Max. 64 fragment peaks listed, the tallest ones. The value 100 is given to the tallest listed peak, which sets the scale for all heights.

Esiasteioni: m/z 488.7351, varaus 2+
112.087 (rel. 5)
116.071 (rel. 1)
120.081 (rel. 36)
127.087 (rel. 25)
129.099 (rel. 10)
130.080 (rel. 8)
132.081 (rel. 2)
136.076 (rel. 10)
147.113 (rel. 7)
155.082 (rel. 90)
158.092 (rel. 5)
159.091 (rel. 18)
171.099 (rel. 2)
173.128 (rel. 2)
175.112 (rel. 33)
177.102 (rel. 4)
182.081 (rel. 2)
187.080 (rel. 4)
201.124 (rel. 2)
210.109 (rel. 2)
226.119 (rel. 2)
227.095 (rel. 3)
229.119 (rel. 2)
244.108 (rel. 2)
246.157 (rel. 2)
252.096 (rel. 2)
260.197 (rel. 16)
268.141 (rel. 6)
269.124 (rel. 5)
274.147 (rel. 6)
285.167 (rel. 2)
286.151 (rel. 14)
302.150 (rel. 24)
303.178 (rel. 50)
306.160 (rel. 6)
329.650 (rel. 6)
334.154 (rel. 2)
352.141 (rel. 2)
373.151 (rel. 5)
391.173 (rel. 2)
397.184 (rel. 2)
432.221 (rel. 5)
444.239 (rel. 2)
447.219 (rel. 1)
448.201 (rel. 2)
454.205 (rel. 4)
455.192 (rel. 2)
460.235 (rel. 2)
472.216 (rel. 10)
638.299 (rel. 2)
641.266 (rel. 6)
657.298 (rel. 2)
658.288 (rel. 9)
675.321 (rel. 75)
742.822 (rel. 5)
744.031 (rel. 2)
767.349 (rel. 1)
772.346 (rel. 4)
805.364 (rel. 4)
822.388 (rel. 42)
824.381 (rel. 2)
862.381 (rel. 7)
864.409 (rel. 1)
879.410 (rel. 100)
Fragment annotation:
| m/z | ion |
|---|---|
| 879.410 | y_7+ |
| 155.082 | b_2+ |
| 675.321 | y_5+ |
| 303.178 | y_2+ |
| 822.388 | y_6+ |
| 120.081 | immonium F |
| 127.087 | a_2+ |
| 302.150 | b_3+ |
| 159.091 | immonium W |
| 286.151 | y_2-NH3+ |
| 472.216 | y_4-NH3+ |
| 658.288 | y_5-NH3+ |
| 862.381 | y_7-NH3+ |
| 306.160 | internal FW-CO |
| 329.650 | y_5-NH3++ |
| 373.151 | internal WGE |
| 158.092 | y_1-NH3+ |
| 112.087 | immonium R-NH3 |
| 432.221 | y_3+ |
| 805.364 | y_6-NH3+ |
| 391.173 | internal GFW |
| 244.108 | internal WG |
| 285.167 | y_2-H2O+ |
| 334.154 | internal FW |
| 448.201 | internal GFWG |
Proposed sequence: PGFWGEQR [0.98]
Elemental formula: C45H61N13O12; Mass error: -0.6 ppm; Matched intensity: 76%; Backbone bonds with an ion: 5 of 7; Specificity: one end was not made by the enzyme

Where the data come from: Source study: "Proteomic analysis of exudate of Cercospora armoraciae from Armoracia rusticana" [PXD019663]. Organism of origin: Cercospora armoraciae. This study characterises the proteins in droplet exudate produced by the horseradish leaf spot pathogen Cercospora armoraciae grown on potato dextrose agar, to explore the exudate's possible role in virulence. A single pooled exudate sample was analysed by shotgun proteomics, with no comparison groups. Experimental condition: material: hyphal exudate droplets; medium: potato dextrose agar; time: 20 days growth. The protein sample was treated with trypsin for digestion. Instrument used: Orbitrap Fusion Lumos.